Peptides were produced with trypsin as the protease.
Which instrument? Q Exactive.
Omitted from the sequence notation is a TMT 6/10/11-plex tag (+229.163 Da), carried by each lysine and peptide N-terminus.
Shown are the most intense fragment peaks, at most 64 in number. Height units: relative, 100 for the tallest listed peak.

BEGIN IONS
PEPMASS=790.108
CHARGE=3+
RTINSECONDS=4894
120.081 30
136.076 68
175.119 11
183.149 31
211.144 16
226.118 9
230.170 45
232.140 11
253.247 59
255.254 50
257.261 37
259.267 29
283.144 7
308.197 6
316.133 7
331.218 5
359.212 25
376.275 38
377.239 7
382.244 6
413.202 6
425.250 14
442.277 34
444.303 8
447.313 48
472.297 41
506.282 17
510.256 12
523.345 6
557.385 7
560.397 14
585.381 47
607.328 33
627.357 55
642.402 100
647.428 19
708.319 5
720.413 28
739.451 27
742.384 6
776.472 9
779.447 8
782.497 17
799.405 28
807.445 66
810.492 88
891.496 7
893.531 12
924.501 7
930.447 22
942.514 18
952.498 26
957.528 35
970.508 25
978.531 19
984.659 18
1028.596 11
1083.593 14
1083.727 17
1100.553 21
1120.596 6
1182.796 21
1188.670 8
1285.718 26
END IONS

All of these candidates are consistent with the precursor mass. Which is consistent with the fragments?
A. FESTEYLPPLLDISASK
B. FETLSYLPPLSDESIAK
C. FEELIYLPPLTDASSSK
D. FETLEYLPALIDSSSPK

Result: B, FETLSYLPPLSDESIAK.

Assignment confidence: secure, 99%
What each peak is: 120.08 is imm F, 136.08 is imm Y, 230.17 is tag ion, 308.20 is int LPP, 376.28 is y1, 377.24 is b1, 413.20 is int PLSD, 447.31 is y2, 506.28 is b2, 510.26 is int PPLSD, 560.40 is y3, 607.33 is b3, 647.43 is y4, 720.41 is b4, 776.47 is y5, 779.45 is a5, 807.45 is b5, 891.50 is y6, 942.51 is a6, 952.50 is b6-H2O, 970.51 is b6, 978.53 is y7, 1083.59 is b7, 1188.67 is y9, 1285.72 is y10
Looks chimeric with: ELIGPAM(+15.99)YFGLMGDGQPIGR [z=3] - 175.12 is y1, 232.14 is y2, 442.28 is y4, 472.30 is b2, 585.38 is b3, 627.36 is y6, 642.40 is b4, 739.45 is b5, 742.38 is y7, 799.41 is y8, 810.49 is b6, 930.45 is y9, 957.53 is b7, 1100.55 is y11, 1120.60 is b8